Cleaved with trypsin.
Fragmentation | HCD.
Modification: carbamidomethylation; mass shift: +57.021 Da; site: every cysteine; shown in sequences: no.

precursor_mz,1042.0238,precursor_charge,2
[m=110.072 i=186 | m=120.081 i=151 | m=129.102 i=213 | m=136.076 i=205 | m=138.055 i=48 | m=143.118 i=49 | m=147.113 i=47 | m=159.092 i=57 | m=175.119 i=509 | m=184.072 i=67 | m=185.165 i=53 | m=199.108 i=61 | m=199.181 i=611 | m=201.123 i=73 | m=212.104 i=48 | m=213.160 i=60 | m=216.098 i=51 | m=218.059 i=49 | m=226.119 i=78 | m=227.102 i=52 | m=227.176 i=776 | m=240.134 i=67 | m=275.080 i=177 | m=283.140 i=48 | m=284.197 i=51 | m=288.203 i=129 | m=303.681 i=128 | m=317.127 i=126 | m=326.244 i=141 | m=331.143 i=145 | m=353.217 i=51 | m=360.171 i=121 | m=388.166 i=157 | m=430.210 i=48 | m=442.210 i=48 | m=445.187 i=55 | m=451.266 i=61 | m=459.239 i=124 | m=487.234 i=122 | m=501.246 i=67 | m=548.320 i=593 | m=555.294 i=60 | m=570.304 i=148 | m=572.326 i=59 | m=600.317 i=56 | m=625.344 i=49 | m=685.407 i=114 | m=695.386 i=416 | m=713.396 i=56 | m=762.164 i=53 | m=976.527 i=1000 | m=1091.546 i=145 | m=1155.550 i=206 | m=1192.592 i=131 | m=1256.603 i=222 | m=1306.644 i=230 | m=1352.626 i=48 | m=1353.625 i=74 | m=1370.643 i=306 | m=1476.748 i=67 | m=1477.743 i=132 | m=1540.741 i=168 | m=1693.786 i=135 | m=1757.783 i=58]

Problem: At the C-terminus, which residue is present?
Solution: R, that is, arginine.

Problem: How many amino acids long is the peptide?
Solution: Its length is 18 residues.

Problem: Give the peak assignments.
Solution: 120.08 is immonium F | 136.08 is immonium Y | 175.12 is y1 | 185.17 is internal LV-CO | 199.11 is internal PT | 199.18 is a2 | 213.16 is internal LV | 216.10 is internal NT | 218.06 is internal GC | 227.18 is b2 | 275.08 is internal GCG | 288.20 is y2 | 317.13 is internal VGC | 326.24 is b3 | 331.14 is internal CGL | 388.17 is internal GCGL | 430.21 is internal LVGC | 445.19 is internal CGLN | 451.27 is y3 | 548.32 is y4 | 572.33 is a6 | 600.32 is b6 | 685.41 is a7 | 695.39 is y5 | 713.40 is b7 | 976.53 is y8-CH4SO | 1091.55 is y9-CH4SO | 1155.55 is y9 | 1192.59 is y10-CH4SO | 1256.60 is y10 | 1306.64 is y11-CH4SO | 1352.63 is y11-H2O | 1353.63 is y11-NH3 | 1370.64 is y11 | 1476.75 is y13-CH4SO | 1540.74 is y13 | 1757.78 is y15

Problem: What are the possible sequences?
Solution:
1. LLVGCGLNTDPTM(ox)FPYLR [high, 99%]

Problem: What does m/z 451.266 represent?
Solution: The ion at m/z 451.266 is y3, corresponding to the last 3 residues (YLR), charge 1+.